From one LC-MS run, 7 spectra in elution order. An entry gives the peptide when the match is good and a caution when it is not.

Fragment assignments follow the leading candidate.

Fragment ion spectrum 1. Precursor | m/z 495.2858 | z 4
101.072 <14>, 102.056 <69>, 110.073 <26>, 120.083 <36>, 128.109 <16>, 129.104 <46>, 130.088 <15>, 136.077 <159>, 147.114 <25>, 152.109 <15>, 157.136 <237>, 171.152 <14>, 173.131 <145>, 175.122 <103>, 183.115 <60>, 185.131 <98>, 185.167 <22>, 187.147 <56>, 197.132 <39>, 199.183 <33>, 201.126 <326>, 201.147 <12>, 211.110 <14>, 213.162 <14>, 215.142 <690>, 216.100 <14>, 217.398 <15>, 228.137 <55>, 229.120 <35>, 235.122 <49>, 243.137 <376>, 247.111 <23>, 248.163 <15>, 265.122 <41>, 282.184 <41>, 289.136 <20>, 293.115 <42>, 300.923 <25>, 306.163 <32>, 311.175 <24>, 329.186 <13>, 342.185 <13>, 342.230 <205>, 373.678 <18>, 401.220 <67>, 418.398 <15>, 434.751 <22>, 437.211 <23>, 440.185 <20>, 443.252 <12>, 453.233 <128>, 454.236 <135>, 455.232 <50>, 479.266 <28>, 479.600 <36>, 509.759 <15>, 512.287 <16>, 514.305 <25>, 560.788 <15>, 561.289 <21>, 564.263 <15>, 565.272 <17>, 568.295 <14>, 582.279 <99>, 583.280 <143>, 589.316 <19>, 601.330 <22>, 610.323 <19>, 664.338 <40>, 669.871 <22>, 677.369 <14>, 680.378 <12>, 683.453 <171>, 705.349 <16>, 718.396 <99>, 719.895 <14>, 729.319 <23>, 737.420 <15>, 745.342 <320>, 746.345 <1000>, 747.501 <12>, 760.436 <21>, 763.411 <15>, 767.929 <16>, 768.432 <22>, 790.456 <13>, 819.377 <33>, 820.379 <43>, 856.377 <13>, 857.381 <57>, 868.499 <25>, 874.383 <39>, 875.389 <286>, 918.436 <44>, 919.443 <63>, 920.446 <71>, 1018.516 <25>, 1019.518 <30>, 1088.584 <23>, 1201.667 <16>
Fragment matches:
175.122	y1 +R
401.220	y3 +PE
514.305	y4 +L
868.499	y7 +PEK
434.751	y7^2
1088.584	y9 +GY
1201.667	y10 +I
601.330	y10^2
669.871	y11^2 +H
718.396	y12^2 +P
479.266	y12^3
767.929	y13^2 +V
512.287	y13^3
228.137	b2 +LN
329.186	b3 +T
211.110	b2-NH3
311.175	b3-H2O
102.056	immonium E
110.073	immonium H
136.077	immonium Y
479.600	y12^3 iso1
768.432	y13^2 iso1
Candidates:
#1 LNTIVPHIGYPEKLPER with an M+2 precursor | fairly confident, 90%
Stretches of unproven order: L1-N2, G9-Y10, P11-K13, P15-E16

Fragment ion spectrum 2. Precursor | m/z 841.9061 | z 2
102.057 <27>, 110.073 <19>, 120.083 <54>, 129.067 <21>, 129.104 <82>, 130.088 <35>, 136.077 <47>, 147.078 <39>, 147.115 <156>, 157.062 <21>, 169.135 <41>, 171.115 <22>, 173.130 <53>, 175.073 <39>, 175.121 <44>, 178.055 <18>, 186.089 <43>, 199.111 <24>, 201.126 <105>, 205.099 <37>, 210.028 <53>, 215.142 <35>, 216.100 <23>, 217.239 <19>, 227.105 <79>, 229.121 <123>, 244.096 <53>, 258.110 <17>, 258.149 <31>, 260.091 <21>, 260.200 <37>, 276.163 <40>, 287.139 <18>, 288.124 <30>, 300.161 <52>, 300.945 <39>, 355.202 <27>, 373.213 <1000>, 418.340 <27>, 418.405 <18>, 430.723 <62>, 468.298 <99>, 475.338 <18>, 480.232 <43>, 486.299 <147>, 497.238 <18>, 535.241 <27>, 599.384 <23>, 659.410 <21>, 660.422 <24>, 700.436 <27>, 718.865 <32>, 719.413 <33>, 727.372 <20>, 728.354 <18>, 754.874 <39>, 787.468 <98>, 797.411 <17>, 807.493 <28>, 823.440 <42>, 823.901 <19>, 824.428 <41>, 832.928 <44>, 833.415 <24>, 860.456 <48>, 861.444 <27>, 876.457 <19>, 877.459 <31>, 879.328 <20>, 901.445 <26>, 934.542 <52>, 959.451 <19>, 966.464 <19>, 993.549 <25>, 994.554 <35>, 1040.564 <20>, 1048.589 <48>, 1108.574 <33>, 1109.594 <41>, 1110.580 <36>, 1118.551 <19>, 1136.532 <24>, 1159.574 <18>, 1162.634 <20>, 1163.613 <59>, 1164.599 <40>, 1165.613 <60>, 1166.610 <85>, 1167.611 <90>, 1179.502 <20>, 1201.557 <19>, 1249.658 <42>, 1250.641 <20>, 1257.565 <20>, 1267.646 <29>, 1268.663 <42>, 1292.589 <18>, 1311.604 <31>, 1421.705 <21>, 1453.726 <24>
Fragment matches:
147.115	y1 +K
276.163	y2 +E
373.213	y3 +P
486.299	y4 +I
599.384	y5 +I
700.436	y6 +T
787.468	y7 +S
934.542	y8 +F
1048.589	y9 +N
1162.634	y10 +N
1249.658	y11 +S
1421.705	y13 +N[Deamidated]G
754.874	y14^2 +S
175.073	b2 +SS
129.104	y1-H2O
130.088	y1-NH3
258.149	y2-H2O
355.202	y3-H2O
157.062	b2-H2O
244.096	b3-H2O
879.328	b9-NH3
1179.502	b12-H2O
1292.589	b13-H2O
147.078	a2
199.111	int(PE-CO)
215.142	int(TI)
227.105	int(PE)
260.091	int(SN[Deamidated]G)
102.057	immonium E
120.083	immonium F
Candidates:
#1 SSSN[Deamidated]GSNNFSTIIPEK | leaning, 70%
#2 SSSNGSN[Deamidated]NFSTIIPEK | doubtful, 30%
The doubt is over which residue is modified.
Protein match: Lipase chaperone (KII88_03015, A0AB35FYG5)

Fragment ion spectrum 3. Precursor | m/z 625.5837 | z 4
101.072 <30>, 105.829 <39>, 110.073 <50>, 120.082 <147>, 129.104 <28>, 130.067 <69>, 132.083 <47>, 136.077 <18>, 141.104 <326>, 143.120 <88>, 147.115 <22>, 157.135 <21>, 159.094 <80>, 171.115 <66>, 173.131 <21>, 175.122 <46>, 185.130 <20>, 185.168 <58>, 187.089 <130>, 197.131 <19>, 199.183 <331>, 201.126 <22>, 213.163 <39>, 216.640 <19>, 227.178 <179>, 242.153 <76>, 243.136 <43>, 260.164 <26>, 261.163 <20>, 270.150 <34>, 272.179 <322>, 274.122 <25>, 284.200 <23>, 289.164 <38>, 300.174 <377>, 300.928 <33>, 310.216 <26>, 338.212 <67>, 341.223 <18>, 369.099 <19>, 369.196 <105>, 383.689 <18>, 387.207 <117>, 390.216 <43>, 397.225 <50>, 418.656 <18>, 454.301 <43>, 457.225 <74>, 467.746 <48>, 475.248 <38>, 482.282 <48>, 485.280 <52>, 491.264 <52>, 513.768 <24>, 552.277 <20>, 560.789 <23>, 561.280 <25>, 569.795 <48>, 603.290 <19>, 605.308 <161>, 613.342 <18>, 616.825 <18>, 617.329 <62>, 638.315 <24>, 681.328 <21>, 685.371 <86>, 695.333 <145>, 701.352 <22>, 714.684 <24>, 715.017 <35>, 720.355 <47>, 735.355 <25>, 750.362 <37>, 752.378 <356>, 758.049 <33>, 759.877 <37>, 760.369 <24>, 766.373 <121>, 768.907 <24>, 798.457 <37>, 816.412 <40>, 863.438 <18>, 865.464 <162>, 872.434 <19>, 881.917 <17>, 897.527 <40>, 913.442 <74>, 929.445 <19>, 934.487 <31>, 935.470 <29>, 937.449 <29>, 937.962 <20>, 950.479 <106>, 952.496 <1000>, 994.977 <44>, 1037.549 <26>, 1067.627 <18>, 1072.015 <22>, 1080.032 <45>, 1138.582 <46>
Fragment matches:
260.164	y2 +QL
397.225	y3 +H
759.877	y12^2
816.412	y13^2 +L
937.449	y15^2 +NQ
994.977	y16^2 +D
701.352	y17^3 +L
1080.032	y18^2 +G
720.355	y18^3
758.049	y19^3 +I
227.178	b2 +LL
242.153	y2-H2O
243.136	y2-NH3
199.183	a2
101.072	immonium Q
110.073	immonium H
136.077	immonium Y
Candidates:
#1 LLIGLDNQLNNHDLHDYLHQL with an M+1 precursor | fairly confident, 90%
Protein match: asparaginase (KII88_07845, A0AB35G0S2)
Stretches of unproven order: N7-Q8, N10-L18, Q20-L21

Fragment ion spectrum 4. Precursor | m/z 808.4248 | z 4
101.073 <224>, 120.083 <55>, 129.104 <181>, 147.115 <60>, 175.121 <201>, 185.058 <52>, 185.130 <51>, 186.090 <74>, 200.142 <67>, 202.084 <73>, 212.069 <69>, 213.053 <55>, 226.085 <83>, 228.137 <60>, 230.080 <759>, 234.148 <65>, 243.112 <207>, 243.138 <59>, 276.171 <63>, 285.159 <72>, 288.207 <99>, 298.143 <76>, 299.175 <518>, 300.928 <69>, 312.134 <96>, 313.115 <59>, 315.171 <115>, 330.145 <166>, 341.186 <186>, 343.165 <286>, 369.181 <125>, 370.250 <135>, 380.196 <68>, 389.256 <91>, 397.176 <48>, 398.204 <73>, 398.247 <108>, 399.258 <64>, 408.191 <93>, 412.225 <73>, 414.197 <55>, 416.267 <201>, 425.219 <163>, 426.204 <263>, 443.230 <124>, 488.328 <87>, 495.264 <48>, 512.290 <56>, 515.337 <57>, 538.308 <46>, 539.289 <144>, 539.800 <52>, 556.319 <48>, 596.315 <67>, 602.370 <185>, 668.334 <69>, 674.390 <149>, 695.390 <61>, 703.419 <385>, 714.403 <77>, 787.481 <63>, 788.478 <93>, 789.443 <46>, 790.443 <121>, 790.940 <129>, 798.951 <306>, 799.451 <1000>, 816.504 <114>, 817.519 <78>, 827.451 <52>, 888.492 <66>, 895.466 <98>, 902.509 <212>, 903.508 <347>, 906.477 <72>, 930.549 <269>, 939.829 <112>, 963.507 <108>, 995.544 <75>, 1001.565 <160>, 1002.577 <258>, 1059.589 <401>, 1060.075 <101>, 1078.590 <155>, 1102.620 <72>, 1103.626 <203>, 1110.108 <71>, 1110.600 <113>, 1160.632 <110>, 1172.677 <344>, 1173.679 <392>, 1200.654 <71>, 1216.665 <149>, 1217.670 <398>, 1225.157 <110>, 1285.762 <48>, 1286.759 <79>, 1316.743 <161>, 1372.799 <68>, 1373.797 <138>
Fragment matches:
147.115	y1 +K
234.148	y2 +S
1078.590	y10
539.800	y10^2
995.544	y18^2
1059.589	y20^2 +GA
1110.108	y21^2 +T
1160.632	y22^2 +T
1225.157	y23^2 +E
939.829	y27^3
963.507	y28^3 +A
230.080	b2 +DN
343.165	b3 +L
129.104	y1-H2O
212.069	b2-H2O
213.053	b2-NH3
397.176	b4-NH3
202.084	a2
315.171	a3
120.083	immonium F
1110.600	y21^2 iso1
Candidates:
#1 DNLATN[Ammonia-loss]GIETTGASHILEGFKPVYDATVVSK | doubtful, 35%

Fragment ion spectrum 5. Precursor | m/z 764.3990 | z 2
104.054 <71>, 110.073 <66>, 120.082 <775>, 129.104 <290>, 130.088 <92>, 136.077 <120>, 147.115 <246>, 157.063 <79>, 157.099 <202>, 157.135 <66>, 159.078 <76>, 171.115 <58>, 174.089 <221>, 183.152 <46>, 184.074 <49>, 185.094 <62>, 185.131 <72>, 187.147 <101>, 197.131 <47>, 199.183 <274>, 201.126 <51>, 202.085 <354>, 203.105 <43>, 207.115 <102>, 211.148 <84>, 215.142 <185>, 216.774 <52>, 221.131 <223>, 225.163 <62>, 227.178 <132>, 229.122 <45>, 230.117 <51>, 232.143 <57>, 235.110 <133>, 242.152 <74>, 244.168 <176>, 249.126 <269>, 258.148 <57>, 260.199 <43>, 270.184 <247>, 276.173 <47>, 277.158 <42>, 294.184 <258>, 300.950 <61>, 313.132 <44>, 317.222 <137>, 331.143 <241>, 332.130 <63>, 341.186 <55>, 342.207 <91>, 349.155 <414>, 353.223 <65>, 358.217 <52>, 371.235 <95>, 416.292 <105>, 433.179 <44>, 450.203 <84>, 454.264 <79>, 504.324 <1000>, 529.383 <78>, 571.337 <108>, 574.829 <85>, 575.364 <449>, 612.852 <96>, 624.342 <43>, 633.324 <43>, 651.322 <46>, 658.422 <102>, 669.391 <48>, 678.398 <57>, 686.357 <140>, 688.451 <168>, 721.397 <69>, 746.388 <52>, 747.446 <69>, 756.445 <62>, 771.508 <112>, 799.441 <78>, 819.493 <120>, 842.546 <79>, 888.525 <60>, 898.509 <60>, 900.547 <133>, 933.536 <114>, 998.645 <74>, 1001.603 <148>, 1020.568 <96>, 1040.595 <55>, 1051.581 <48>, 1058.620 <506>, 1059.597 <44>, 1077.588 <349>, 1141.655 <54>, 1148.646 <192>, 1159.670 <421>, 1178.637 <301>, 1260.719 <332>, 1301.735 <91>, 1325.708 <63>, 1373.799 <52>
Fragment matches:
147.115	y1 +K
294.184	y2 +F
504.324	y4 +PL
575.364	y5 +A
688.451	y6 +I
819.493	y7 +M
933.536	y8 +N
1020.568	y9 +S
1077.588	y10 +G
1178.637	y11 +T
1325.708	y12 +F
202.085	b2 +NS
349.155	b3 +F
450.203	b4 +T
129.104	y1-H2O
130.088	y1-NH3
276.173	y2-H2O
277.158	y2-NH3
184.074	b2-H2O
331.143	b3-H2O
332.130	b3-NH3
433.179	b4-NH3
174.089	a2
157.135	int(IA-CO)
159.078	int(TG)
183.152	int(PL-CO)
185.131	int(IA)
207.115	int(SF-CO)
211.148	int(PL)
221.131	int(FT-CO)
235.110	int(SF)
249.126	int(FT)
358.217	int(PLF)
104.054	immonium M
120.082	immonium F
Candidates:
#1 NSFTGSNMIAPLFK with an M+1 precursor | confident, 99%
Protein match: Glycosyltransferase (KII88_01750, A0AB35FXA1)
Stretches of unproven order: N1-S2, P11-L12

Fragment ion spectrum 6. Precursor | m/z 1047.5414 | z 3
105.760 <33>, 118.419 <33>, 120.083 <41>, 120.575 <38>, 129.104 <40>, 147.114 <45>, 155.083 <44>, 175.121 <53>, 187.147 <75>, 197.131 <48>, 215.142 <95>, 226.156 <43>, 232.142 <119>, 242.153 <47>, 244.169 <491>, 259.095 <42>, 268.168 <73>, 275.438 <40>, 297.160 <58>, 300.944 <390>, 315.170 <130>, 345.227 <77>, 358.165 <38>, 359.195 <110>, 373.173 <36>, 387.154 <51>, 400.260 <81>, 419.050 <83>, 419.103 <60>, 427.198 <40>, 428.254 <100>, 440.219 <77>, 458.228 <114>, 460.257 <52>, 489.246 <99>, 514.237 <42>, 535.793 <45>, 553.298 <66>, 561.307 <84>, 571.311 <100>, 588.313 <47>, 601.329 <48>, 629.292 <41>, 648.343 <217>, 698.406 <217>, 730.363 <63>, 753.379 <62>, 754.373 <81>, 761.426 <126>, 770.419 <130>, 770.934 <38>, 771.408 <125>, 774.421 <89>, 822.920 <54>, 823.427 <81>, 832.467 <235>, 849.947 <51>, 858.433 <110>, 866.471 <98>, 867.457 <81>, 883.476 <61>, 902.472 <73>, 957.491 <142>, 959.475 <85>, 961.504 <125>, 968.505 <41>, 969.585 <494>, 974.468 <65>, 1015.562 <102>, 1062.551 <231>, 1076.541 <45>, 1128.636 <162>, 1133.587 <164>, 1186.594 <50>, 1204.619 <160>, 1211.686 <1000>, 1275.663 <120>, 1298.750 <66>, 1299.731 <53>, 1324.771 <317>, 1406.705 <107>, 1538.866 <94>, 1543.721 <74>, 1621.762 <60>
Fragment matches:
175.121	y1 +R
232.142	y2 +G
345.227	y3 +L
460.257	y4 +D
561.307	y5 +T
648.343	y6 +S
761.426	y7 +L
832.467	y8 +A
961.504	y9 +E
1062.551	y10 +T
1133.587	y11 +A
1204.619	y12 +A
1275.663	y13 +A
1406.705	y14 +M
867.457	b16^2
968.505	b18^2 +MA
730.363	y15-H2O^2
957.491	b8-NH3
535.793	b9-NH3^2
822.920	b15-H2O^2
823.427	b15-NH3^2
959.475	b18-H2O^2
315.170	int(AAAT)
373.173	int(AATE)
120.083	immonium F
Candidates:
#1 FSLIHQFTITTATNSAMAAATEALSTDLGR with an M+1 precursor | fairly confident, 85%
Stretches of unproven order: F1-A16

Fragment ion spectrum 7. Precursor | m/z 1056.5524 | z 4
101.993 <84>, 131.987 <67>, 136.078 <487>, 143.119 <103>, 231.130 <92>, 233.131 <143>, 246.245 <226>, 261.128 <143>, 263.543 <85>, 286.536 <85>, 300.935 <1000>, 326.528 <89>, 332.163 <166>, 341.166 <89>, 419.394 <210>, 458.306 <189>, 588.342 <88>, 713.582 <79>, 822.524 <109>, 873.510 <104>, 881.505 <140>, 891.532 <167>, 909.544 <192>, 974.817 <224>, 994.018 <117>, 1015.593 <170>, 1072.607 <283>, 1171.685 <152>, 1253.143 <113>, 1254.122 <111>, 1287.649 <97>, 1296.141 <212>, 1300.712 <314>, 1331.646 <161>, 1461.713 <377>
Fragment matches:
458.306	y4
1287.649	y11
994.018	y17^2
1296.141	y23^2
1331.646	y24^2 +A
1461.713	y26^2 +PY
974.817	y26^3
822.524	b8
909.544	b9 +S
1072.607	b10 +Y
1171.685	b11 +V
1300.712	b12 +E
231.130	y2-NH3
891.532	b9-H2O
143.119	a2
332.163	int(PYA)
136.078	immonium Y
Candidates:
#1 GLAEKPLLSYVEPYASSTSELVVEMLQYQDQSHAPITK with an M+1 precursor | fairly confident, 90%
Stretches of unproven order: G1-L8, P13-Y14, S16-L21, V22-Q27, Y28-A34, P35-K38

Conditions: Enzyme used for proteolysis: trypsin. The spectra come from Q Exactive HF-X, and fragmentation was by HCD.